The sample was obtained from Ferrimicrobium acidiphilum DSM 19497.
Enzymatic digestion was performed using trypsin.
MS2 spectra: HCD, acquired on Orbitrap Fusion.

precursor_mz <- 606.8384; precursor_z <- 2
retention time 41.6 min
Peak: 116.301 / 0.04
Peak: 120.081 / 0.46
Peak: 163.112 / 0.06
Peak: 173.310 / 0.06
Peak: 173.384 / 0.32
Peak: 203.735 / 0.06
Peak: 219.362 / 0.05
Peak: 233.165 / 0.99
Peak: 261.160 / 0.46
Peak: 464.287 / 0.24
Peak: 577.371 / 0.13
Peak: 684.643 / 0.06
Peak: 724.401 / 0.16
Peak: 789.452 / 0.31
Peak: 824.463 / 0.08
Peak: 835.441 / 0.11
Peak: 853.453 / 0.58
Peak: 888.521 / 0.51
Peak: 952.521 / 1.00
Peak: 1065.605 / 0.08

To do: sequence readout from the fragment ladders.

Precursor m/z 606.8384 at 2+ works out to 1211.662 Da neutral mass.

y series, read from the C-terminus, beginning at water plus a proton (19.018):
y ion 464.287: +445.269 = an unresolved gap
y ion 577.371: +113.084 = L/I
y ion 724.401: +147.030 = M(+15.99)
y ion 853.453: +129.052 = E
y ion 952.521: +99.068 = V
y ion 1065.605: +113.084 = L/I
Delta mass, final y ion to intact peptide (MH+): 147.06 = F

From these steps alone: FLVEM(ox)L[445.269]. L = Leu or Ile.

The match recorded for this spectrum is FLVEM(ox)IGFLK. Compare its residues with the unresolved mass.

Gap 445.269 -> GFLK (445.269)
Peptide mass: 1211.662 Da (calculated).

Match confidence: 99%
Fragment assignments:
| m/z | ion |
|---|---|
| 120.081 | F immonium |
| 233.165 | a2 |
| 261.160 | b2 |
| 464.287 | y4 |
| 577.371 | y5 |
| 724.401 | y6 |
| 789.452 | y7-CH4SO |
| 835.441 | y7-H2O |
| 853.453 | y7 |
| 888.521 | y8-CH4SO |
| 952.521 | y8 |
| 1065.605 | y9 |